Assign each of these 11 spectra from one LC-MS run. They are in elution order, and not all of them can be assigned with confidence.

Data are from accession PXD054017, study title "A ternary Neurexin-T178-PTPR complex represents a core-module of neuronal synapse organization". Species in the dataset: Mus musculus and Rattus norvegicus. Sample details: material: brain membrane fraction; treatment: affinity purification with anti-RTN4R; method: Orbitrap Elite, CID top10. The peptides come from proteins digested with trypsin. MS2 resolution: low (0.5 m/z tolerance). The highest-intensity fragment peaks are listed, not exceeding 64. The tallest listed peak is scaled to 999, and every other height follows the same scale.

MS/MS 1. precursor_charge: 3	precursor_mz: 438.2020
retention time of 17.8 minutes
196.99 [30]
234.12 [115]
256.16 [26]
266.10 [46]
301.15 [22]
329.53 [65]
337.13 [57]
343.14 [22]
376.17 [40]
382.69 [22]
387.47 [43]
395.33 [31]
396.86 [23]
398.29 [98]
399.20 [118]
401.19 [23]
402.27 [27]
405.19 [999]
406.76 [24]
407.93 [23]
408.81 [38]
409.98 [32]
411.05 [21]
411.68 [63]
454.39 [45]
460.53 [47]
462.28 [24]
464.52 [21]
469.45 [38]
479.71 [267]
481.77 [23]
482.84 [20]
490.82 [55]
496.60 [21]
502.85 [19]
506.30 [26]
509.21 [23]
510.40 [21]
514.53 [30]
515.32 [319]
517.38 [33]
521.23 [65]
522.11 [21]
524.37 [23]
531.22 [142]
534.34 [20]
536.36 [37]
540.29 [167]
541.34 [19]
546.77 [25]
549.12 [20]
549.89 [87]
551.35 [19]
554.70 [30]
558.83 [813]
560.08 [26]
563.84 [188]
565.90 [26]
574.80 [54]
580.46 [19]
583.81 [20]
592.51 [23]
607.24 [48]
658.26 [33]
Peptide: (+27.99)-APSAYHHASESK
Probability correct: 85%
Competing matches: something else (15%)
Peak assignments:
196.99 [30] ?
234.12 [115] y2
256.16 [26] ?
266.10 [46] ?
301.15 [22] ?
329.53 [65] ?
337.13 [57] ?
343.14 [22] ?
376.17 [40] ?
382.69 [22] ?
387.47 [43] ?
395.33 [31] ?
396.86 [23] ?
398.29 [98] y7++
399.20 [118] ?
401.19 [23] ?
402.27 [27] ?
405.19 [999] y11+++
406.76 [24] ?
407.93 [23] ?
408.81 [38] ?
409.98 [32] ?
411.05 [21] ?
411.68 [63] ?
454.39 [45] ?
460.53 [47] ?
462.28 [24] ?
464.52 [21] ?
469.45 [38] ?
479.71 [267] y8++
481.77 [23] ?
482.84 [20] ?
490.82 [55] ?
496.60 [21] ?
502.85 [19] ?
506.30 [26] ?
509.21 [23] ?
510.40 [21] ?
514.53 [30] ?
515.32 [319] y9++
517.38 [33] ?
521.23 [65] y5
522.11 [21] y5 isotope
524.37 [23] ?
531.22 [142] b10-H2O++
534.34 [20] ?
536.36 [37] ?
540.29 [167] b10++
541.34 [19] ?
546.77 [25] ?
549.12 [20] ?
549.89 [87] y10-H2O++
551.35 [19] ?
554.70 [30] ?
558.83 [813] y10++
560.08 [26] ?
563.84 [188] ?
565.90 [26] ?
574.80 [54] ?
580.46 [19] ?
583.81 [20] ?
592.51 [23] ?
607.24 [48] ?
658.26 [33] y6

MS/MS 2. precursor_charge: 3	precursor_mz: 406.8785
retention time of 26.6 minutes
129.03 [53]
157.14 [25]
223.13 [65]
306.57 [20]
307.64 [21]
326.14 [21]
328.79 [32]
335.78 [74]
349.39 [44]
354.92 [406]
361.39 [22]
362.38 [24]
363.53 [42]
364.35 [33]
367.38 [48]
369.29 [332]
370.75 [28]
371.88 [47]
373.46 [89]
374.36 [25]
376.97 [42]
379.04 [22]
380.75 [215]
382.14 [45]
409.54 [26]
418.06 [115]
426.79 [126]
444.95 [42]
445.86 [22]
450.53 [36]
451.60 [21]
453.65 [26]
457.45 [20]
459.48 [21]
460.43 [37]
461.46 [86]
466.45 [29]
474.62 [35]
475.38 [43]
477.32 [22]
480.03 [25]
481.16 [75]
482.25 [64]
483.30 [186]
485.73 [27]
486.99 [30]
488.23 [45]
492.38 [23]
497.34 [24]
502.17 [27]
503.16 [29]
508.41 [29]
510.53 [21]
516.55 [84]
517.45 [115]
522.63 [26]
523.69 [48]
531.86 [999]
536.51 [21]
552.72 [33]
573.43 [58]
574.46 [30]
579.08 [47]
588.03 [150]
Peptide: (+27.99)-KPLDYENRR
Probability correct: 70%
Competing matches: K(+27.99)PLDYENRR (15%)
Same sequence; the site is what is uncertain.
Peak assignments (top candidate):
129.03 [53] ?
157.14 [25] ?
223.13 [65] ?
306.57 [20] ?
307.64 [21] ?
326.14 [21] ?
328.79 [32] ?
335.78 [74] ?
349.39 [44] ?
354.92 [406] y8+++
361.39 [22] ?
362.38 [24] ?
363.53 [42] ?
364.35 [33] ?
367.38 [48] ?
369.29 [332] y5++
370.75 [28] ?
371.88 [47] ?
373.46 [89] ?
374.36 [25] ?
376.97 [42] ?
379.04 [22] ?
380.75 [215] ?
382.14 [45] ?
409.54 [26] ?
418.06 [115] ?
426.79 [126] y6++
444.95 [42] ?
445.86 [22] ?
450.53 [36] ?
451.60 [21] ?
453.65 [26] ?
457.45 [20] ?
459.48 [21] ?
460.43 [37] ?
461.46 [86] ?
466.45 [29] ?
474.62 [35] ?
475.38 [43] ?
477.32 [22] ?
480.03 [25] ?
481.16 [75] ?
482.25 [64] ?
483.30 [186] y7++
485.73 [27] ?
486.99 [30] ?
488.23 [45] ?
492.38 [23] ?
497.34 [24] ?
502.17 [27] ?
503.16 [29] ?
508.41 [29] ?
510.53 [21] ?
516.55 [84] ?
517.45 [115] ?
522.63 [26] ?
523.69 [48] ?
531.86 [999] y8++
536.51 [21] ?
552.72 [33] ?
573.43 [58] ?
574.46 [30] ?
579.08 [47] ?
588.03 [150] ?

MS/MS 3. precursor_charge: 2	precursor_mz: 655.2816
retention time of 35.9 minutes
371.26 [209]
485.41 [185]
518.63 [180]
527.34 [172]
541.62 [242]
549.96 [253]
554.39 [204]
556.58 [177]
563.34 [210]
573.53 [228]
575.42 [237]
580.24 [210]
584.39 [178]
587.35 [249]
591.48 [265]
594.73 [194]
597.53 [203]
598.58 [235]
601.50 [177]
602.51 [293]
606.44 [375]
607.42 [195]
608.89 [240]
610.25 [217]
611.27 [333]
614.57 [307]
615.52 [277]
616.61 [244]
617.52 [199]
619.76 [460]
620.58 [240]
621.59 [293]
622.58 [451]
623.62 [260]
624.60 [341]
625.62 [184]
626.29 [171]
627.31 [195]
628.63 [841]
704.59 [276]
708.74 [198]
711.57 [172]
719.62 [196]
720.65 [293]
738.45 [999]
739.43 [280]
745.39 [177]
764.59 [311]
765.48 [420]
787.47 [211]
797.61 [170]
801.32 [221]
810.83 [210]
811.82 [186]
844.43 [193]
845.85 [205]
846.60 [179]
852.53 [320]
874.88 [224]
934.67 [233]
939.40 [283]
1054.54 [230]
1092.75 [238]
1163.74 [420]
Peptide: (+27.99)-NIDSNPYDTDK
Probability correct: 90%
Peak assignments:
371.26 [209] b3
485.41 [185] ?
518.63 [180] ?
527.34 [172] ?
541.62 [242] ?
549.96 [253] ?
554.39 [204] b5-H2O
556.58 [177] ?
563.34 [210] ?
573.53 [228] ?
575.42 [237] ?
580.24 [210] ?
584.39 [178] y10++
587.35 [249] ?
591.48 [265] ?
594.73 [194] ?
597.53 [203] ?
598.58 [235] ?
601.50 [177] ?
602.51 [293] ?
606.44 [375] ?
607.42 [195] ?
608.89 [240] ?
610.25 [217] ?
611.27 [333] ?
614.57 [307] ?
615.52 [277] ?
616.61 [244] ?
617.52 [199] ?
619.76 [460] ?
620.58 [240] ?
621.59 [293] ?
622.58 [451] ?
623.62 [260] ?
624.60 [341] ?
625.62 [184] ?
626.29 [171] ?
627.31 [195] ?
628.63 [841] ?
704.59 [276] ?
708.74 [198] ?
711.57 [172] ?
719.62 [196] ?
720.65 [293] ?
738.45 [999] y6
739.43 [280] y6 isotope
745.39 [177] ?
764.59 [311] ?
765.48 [420] ?
787.47 [211] ?
797.61 [170] ?
801.32 [221] ?
810.83 [210] ?
811.82 [186] ?
844.43 [193] ?
845.85 [205] ?
846.60 [179] ?
852.53 [320] y7
874.88 [224] ?
934.67 [233] ?
939.40 [283] y8
1054.54 [230] y9
1092.75 [238] ?
1163.74 [420] b10

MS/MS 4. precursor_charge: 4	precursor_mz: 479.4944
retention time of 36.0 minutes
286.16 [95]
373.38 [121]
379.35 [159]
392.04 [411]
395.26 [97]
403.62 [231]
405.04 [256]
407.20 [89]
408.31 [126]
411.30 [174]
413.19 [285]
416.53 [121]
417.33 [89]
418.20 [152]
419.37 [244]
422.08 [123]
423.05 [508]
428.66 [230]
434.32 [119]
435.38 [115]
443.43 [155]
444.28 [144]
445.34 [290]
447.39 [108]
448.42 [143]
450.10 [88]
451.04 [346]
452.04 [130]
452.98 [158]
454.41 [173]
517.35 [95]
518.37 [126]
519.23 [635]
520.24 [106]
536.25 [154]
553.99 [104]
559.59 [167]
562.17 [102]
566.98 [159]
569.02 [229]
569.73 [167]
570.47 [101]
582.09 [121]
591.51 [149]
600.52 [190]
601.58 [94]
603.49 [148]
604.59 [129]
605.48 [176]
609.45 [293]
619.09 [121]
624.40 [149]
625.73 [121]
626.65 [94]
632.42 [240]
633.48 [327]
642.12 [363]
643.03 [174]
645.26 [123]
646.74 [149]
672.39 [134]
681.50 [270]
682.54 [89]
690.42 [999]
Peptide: (+27.99)-HTGVIPTHHQFITNER
Probability correct: 70%
Competing matches: HT(+27.99)GVIPTHHQFITNER (5%); something else (25%)
Same sequence; the site is what is uncertain.
Peak assignments (top candidate):
286.16 [95] ?
373.38 [121] ?
379.35 [159] ?
392.04 [411] ?
395.26 [97] ?
403.62 [231] ?
405.04 [256] ?
407.20 [89] ?
408.31 [126] ?
411.30 [174] ?
413.19 [285] ?
416.53 [121] ?
417.33 [89] ?
418.20 [152] y3
419.37 [244] ?
422.08 [123] ?
423.05 [508] b4
428.66 [230] ?
434.32 [119] ?
435.38 [115] ?
443.43 [155] ?
444.28 [144] ?
445.34 [290] ?
447.39 [108] ?
448.42 [143] ?
450.10 [88] ?
451.04 [346] ?
452.04 [130] ?
452.98 [158] ?
454.41 [173] ?
517.35 [95] ?
518.37 [126] ?
519.23 [635] y4
520.24 [106] y4 isotope
536.25 [154] b5
553.99 [104] ?
559.59 [167] ?
562.17 [102] ?
566.98 [159] ?
569.02 [229] b10++
569.73 [167] ?
570.47 [101] ?
582.09 [121] ?
591.51 [149] y9++
600.52 [190] ?
601.58 [94] ?
603.49 [148] ?
604.59 [129] ?
605.48 [176] ?
609.45 [293] ?
619.09 [121] ?
624.40 [149] ?
625.73 [121] ?
626.65 [94] ?
632.42 [240] y5
633.48 [327] b6 or b11-H2O++
642.12 [363] y10++
643.03 [174] ?
645.26 [123] ?
646.74 [149] ?
672.39 [134] ?
681.50 [270] ?
682.54 [89] ?
690.42 [999] y11++

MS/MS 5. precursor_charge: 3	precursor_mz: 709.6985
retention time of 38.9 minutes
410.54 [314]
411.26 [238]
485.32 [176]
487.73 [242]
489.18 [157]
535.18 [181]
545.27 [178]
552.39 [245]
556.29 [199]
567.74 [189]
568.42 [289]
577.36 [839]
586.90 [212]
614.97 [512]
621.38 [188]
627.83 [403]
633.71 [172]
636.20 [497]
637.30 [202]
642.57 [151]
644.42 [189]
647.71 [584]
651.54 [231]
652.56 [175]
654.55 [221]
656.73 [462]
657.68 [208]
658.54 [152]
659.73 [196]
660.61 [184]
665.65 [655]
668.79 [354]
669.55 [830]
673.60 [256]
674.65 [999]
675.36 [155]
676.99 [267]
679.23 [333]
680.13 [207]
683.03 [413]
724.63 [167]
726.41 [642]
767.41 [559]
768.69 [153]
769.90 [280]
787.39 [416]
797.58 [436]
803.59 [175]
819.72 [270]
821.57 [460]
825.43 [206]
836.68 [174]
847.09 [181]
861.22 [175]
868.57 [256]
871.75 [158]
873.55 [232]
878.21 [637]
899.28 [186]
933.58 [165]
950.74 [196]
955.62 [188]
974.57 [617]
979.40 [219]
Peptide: NH(+57.02)SPSPPVTPTSAAPNLASPK
Probability correct: 25%
Competing matches: (+57.02)-NHSPSPPVTPTSAAPNLASPK (10%); something else (65%)
Same sequence; the site is what is uncertain.
Peak assignments (top candidate):
410.54 [314] ?
411.26 [238] ?
485.32 [176] ?
487.73 [242] b9++
489.18 [157] ?
535.18 [181] ?
545.27 [178] ?
552.39 [245] ?
556.29 [199] ?
567.74 [189] ?
568.42 [289] ?
577.36 [839] y12++
586.90 [212] b11++
614.97 [512] ?
621.38 [188] ?
627.83 [403] y13++
633.71 [172] ?
636.20 [497] ?
637.30 [202] ?
642.57 [151] ?
644.42 [189] ?
647.71 [584] ?
651.54 [231] ?
652.56 [175] ?
654.55 [221] ?
656.73 [462] ?
657.68 [208] ?
658.54 [152] ?
659.73 [196] ?
660.61 [184] ?
665.65 [655] ?
668.79 [354] ?
669.55 [830] ?
673.60 [256] ?
674.65 [999] ?
675.36 [155] ?
676.99 [267] ?
679.23 [333] ?
680.13 [207] ?
683.03 [413] ?
724.63 [167] ?
726.41 [642] y7
767.41 [559] ?
768.69 [153] ?
769.90 [280] ?
787.39 [416] ?
797.58 [436] y8
803.59 [175] ?
819.72 [270] ?
821.57 [460] ?
825.43 [206] ?
836.68 [174] ?
847.09 [181] ?
861.22 [175] ?
868.57 [256] y9
871.75 [158] ?
873.55 [232] b8
878.21 [637] ?
899.28 [186] b18++
933.58 [165] ?
950.74 [196] ?
955.62 [188] y10
974.57 [617] b9
979.40 [219] ?

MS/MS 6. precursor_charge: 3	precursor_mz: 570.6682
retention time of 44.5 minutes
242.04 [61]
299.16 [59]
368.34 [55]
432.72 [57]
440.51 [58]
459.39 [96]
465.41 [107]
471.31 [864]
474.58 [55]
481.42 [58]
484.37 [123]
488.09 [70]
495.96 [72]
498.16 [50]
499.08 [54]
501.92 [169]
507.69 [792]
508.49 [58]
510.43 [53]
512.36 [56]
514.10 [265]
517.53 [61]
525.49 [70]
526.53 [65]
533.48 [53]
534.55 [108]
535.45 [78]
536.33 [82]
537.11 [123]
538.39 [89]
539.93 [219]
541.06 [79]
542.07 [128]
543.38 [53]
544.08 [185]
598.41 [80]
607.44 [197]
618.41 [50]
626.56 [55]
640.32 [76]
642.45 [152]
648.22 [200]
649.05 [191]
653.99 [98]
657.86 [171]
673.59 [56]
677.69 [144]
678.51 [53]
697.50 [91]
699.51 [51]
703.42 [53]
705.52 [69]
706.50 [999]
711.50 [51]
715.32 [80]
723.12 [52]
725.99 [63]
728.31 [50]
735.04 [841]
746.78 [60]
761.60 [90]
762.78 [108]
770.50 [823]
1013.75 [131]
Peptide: GLAGPTTVPATK(+57.02)ASLLR
Probability correct: 65%
Competing matches: something else (35%)
Peak assignments:
242.04 [61] b3
299.16 [59] b4
368.34 [55] ?
432.72 [57] ?
440.51 [58] ?
459.39 [96] ?
465.41 [107] ?
471.31 [864] y13+++ or y4-NH3
474.58 [55] ?
481.42 [58] ?
484.37 [123] ?
488.09 [70] ?
495.96 [72] ?
498.16 [50] ?
499.08 [54] ?
501.92 [169] ?
507.69 [792] y9++
508.49 [58] ?
510.43 [53] ?
512.36 [56] ?
514.10 [265] y15+++
517.53 [61] ?
525.49 [70] ?
526.53 [65] ?
533.48 [53] ?
534.55 [108] ?
535.45 [78] ?
536.33 [82] ?
537.11 [123] ?
538.39 [89] ?
539.93 [219] ?
541.06 [79] ?
542.07 [128] ?
543.38 [53] ?
544.08 [185] ?
598.41 [80] ?
607.44 [197] y11++
618.41 [50] ?
626.56 [55] ?
640.32 [76] ?
642.45 [152] ?
648.22 [200] ?
649.05 [191] ?
653.99 [98] ?
657.86 [171] y12++
673.59 [56] ?
677.69 [144] ?
678.51 [53] ?
697.50 [91] b8 or y13-H2O++
699.51 [51] ?
703.42 [53] ?
705.52 [69] ?
706.50 [999] y13++
711.50 [51] ?
715.32 [80] ?
723.12 [52] ?
725.99 [63] ?
728.31 [50] ?
735.04 [841] y14++
746.78 [60] ?
761.60 [90] y15-H2O++
762.78 [108] ?
770.50 [823] y15++
1013.75 [131] y9

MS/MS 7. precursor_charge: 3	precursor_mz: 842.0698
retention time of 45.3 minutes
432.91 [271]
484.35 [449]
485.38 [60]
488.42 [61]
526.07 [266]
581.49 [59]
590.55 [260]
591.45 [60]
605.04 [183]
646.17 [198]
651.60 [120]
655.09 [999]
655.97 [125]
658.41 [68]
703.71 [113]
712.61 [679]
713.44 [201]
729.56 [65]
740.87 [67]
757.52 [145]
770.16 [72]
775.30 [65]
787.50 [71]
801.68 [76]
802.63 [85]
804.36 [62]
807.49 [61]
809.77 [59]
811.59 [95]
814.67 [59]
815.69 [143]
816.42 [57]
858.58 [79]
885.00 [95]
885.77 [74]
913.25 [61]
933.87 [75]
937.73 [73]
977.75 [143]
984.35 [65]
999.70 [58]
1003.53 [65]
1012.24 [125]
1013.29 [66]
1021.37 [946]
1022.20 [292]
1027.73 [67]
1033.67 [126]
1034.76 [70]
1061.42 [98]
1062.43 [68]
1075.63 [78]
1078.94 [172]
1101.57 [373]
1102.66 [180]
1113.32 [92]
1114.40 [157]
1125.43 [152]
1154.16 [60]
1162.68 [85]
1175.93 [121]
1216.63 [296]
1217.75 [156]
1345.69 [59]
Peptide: (+27.99)-RIADSSVQTDDEEGEGRYLVTR
Probability correct: 80%
Competing matches: something else (20%)
Peak assignments:
432.91 [271] y7++
484.35 [449] b4
485.38 [60] b4 isotope
488.42 [61] y4
526.07 [266] y9++
581.49 [59] ?
590.55 [260] y10++
591.45 [60] ?
605.04 [183] ?
646.17 [198] ?
651.60 [120] y5
655.09 [999] y11++
655.97 [125] ?
658.41 [68] b6
703.71 [113] ?
712.61 [679] y12++
713.44 [201] ?
729.56 [65] ?
740.87 [67] ?
757.52 [145] b7
770.16 [72] y13++
775.30 [65] ?
787.50 [71] ?
801.68 [76] ?
802.63 [85] ?
804.36 [62] ?
807.49 [61] y6
809.77 [59] ?
811.59 [95] y14-H2O++
814.67 [59] ?
815.69 [143] ?
816.42 [57] ?
858.58 [79] ?
885.00 [95] ?
885.77 [74] ?
913.25 [61] ?
933.87 [75] ?
937.73 [73] b17++
977.75 [143] y17++
984.35 [65] ?
999.70 [58] ?
1003.53 [65] ?
1012.24 [125] y18-H2O++
1013.29 [66] ?
1021.37 [946] y18++
1022.20 [292] ?
1027.73 [67] ?
1033.67 [126] y9-NH3
1034.76 [70] y9-NH3 isotope
1061.42 [98] ?
1062.43 [68] ?
1075.63 [78] b19++
1078.94 [172] y19++
1101.57 [373] b10
1102.66 [180] b10 isotope
1113.32 [92] ?
1114.40 [157] y20++
1125.43 [152] b20++
1154.16 [60] ?
1162.68 [85] y10-NH3
1175.93 [121] b21++
1216.63 [296] b11
1217.75 [156] b11 isotope
1345.69 [59] b12

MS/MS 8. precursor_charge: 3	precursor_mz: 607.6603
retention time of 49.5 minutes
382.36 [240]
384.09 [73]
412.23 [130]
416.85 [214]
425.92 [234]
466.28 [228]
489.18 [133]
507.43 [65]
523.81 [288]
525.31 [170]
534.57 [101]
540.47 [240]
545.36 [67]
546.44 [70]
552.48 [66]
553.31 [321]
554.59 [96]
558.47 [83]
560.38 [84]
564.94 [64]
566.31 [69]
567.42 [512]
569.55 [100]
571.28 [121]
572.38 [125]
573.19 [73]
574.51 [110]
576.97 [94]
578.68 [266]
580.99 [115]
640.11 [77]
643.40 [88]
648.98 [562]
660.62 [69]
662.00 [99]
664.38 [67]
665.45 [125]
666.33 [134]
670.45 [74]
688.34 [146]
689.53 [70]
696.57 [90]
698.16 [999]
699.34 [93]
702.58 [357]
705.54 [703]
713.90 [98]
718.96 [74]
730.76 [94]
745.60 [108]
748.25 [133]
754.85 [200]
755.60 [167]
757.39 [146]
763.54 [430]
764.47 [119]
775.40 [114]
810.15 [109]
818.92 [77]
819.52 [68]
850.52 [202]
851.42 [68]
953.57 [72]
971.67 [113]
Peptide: SPQVLYSPVSPLSPH(+57.02)R
Probability correct: 70%
Competing matches: something else (30%)
Peak assignments:
382.36 [240] y6++
384.09 [73] ?
412.23 [130] b4
416.85 [214] ?
425.92 [234] y7++
466.28 [228] y3
489.18 [133] ?
507.43 [65] ?
523.81 [288] y9++
525.31 [170] b5
534.57 [101] ?
540.47 [240] ?
545.36 [67] ?
546.44 [70] ?
552.48 [66] ?
553.31 [321] y4
554.59 [96] ?
558.47 [83] ?
560.38 [84] ?
564.94 [64] ?
566.31 [69] ?
567.42 [512] y10++
569.55 [100] ?
571.28 [121] ?
572.38 [125] ?
573.19 [73] ?
574.51 [110] ?
576.97 [94] ?
578.68 [266] ?
580.99 [115] ?
640.11 [77] ?
643.40 [88] ?
648.98 [562] y11++
660.62 [69] ?
662.00 [99] ?
664.38 [67] ?
665.45 [125] ?
666.33 [134] y5
670.45 [74] b6-H2O
688.34 [146] b6
689.53 [70] b6 isotope
696.57 [90] ?
698.16 [999] ?
699.34 [93] ?
702.58 [357] ?
705.54 [703] y12++
713.90 [98] ?
718.96 [74] ?
730.76 [94] ?
745.60 [108] ?
748.25 [133] ?
754.85 [200] y13++
755.60 [167] ?
757.39 [146] b7-H2O
763.54 [430] y6
764.47 [119] y6 isotope
775.40 [114] b7
810.15 [109] ?
818.92 [77] y14++
819.52 [68] ?
850.52 [202] y7
851.42 [68] y7 isotope
953.57 [72] b9-H2O
971.67 [113] ?

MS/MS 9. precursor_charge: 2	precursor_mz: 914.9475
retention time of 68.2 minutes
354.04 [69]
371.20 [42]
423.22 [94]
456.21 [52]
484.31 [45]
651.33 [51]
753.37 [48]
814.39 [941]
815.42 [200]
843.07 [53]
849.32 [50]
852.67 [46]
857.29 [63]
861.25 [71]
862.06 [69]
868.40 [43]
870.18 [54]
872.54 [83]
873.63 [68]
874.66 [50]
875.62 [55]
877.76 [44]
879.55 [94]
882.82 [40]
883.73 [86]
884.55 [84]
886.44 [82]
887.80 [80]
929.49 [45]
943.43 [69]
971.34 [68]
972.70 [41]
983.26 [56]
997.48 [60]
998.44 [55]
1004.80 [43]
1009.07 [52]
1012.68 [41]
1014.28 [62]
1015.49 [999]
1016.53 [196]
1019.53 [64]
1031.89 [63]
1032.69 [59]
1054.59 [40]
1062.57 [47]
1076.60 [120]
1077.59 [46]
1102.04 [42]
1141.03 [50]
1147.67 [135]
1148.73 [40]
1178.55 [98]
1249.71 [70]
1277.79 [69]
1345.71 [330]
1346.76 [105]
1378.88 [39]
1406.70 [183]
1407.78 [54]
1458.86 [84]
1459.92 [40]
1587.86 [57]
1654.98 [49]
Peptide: (+27.99)-GRELPTAFDYVEFTR
Probability correct: 80%
Competing matches: something else (20%)
Peak assignments:
354.04 [69] ?
371.20 [42] b3
423.22 [94] y3
456.21 [52] ?
484.31 [45] b4
651.33 [51] y5
753.37 [48] b7
814.39 [941] y6
815.42 [200] y6 isotope
843.07 [53] ?
849.32 [50] ?
852.67 [46] ?
857.29 [63] ?
861.25 [71] ?
862.06 [69] ?
868.40 [43] ?
870.18 [54] ?
872.54 [83] y14++ or a8
873.63 [68] ?
874.66 [50] ?
875.62 [55] ?
877.76 [44] ?
879.55 [94] ?
882.82 [40] ?
883.73 [86] ?
884.55 [84] ?
886.44 [82] ?
887.80 [80] ?
929.49 [45] y7
943.43 [69] ?
971.34 [68] ?
972.70 [41] ?
983.26 [56] ?
997.48 [60] b9-H2O
998.44 [55] ?
1004.80 [43] ?
1009.07 [52] ?
1012.68 [41] ?
1014.28 [62] ?
1015.49 [999] b9
1016.53 [196] b9 isotope
1019.53 [64] ?
1031.89 [63] ?
1032.69 [59] ?
1054.59 [40] ?
1062.57 [47] ?
1076.60 [120] y8
1077.59 [46] y8 isotope
1102.04 [42] ?
1141.03 [50] ?
1147.67 [135] y9
1148.73 [40] y9 isotope
1178.55 [98] b10
1249.71 [70] a11
1277.79 [69] b11
1345.71 [330] y11
1346.76 [105] y11 isotope
1378.88 [39] ?
1406.70 [183] b12
1407.78 [54] b12 isotope
1458.86 [84] y12
1459.92 [40] y12 isotope
1587.86 [57] y13
1654.98 [49] b14

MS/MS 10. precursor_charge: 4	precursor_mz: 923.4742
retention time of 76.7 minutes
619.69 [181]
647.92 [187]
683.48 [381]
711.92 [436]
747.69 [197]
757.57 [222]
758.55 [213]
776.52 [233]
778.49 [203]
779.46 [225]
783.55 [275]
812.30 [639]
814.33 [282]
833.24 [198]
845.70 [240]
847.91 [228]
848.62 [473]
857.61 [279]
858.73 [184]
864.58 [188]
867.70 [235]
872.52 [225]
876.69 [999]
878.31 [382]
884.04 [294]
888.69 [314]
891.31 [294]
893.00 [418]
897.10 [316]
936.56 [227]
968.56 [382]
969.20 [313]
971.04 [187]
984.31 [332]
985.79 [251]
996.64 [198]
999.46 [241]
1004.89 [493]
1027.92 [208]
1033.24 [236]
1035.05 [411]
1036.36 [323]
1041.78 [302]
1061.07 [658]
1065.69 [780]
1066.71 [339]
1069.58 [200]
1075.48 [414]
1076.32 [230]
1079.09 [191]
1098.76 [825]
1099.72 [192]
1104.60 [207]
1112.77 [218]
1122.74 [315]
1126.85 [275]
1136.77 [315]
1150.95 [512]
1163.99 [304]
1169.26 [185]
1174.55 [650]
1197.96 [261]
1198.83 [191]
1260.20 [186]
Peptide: unassigned

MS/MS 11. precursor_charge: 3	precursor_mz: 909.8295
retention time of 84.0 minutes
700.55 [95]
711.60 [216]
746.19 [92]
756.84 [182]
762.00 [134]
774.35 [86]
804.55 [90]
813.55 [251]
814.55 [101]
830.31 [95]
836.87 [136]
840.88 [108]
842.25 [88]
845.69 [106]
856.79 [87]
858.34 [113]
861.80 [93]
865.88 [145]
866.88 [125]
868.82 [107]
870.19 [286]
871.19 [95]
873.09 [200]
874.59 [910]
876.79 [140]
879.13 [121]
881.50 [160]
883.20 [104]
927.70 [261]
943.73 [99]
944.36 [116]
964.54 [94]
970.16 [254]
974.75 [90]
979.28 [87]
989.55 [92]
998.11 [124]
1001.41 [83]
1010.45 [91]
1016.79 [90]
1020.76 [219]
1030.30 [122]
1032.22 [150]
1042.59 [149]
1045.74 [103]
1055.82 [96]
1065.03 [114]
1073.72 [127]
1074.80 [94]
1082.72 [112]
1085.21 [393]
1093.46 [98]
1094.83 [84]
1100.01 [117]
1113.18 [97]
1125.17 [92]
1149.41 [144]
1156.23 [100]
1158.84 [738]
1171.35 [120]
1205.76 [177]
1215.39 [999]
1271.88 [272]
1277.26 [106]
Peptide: NAILFETISLIIH(+57.02)YDSEPNLLVR
Probability correct: 70%
Competing matches: something else (30%)
Peak assignments:
700.55 [95] y11++
711.60 [216] y6
746.19 [92] ?
756.84 [182] ?
762.00 [134] ?
774.35 [86] ?
804.55 [90] ?
813.55 [251] y13++
814.55 [101] ?
830.31 [95] ?
836.87 [136] ?
840.88 [108] ?
842.25 [88] ?
845.69 [106] ?
856.79 [87] ?
858.34 [113] ?
861.80 [93] ?
865.88 [145] ?
866.88 [125] ?
868.82 [107] ?
870.19 [286] y14++
871.19 [95] ?
873.09 [200] ?
874.59 [910] a8
876.79 [140] ?
879.13 [121] ?
881.50 [160] ?
883.20 [104] ?
927.70 [261] y8
943.73 [99] ?
944.36 [116] ?
964.54 [94] ?
970.16 [254] y16++
974.75 [90] ?
979.28 [87] ?
989.55 [92] b9
998.11 [124] ?
1001.41 [83] ?
1010.45 [91] ?
1016.79 [90] ?
1020.76 [219] y17++
1030.30 [122] ?
1032.22 [150] ?
1042.59 [149] y9
1045.74 [103] ?
1055.82 [96] ?
1065.03 [114] ?
1073.72 [127] ?
1074.80 [94] ?
1082.72 [112] ?
1085.21 [393] y18++
1093.46 [98] ?
1094.83 [84] ?
1100.01 [117] ?
1113.18 [97] ?
1125.17 [92] ?
1149.41 [144] ?
1156.23 [100] ?
1158.84 [738] y19++
1171.35 [120] b20++
1205.76 [177] y10
1215.39 [999] y20++
1271.88 [272] y21++
1277.26 [106] b22++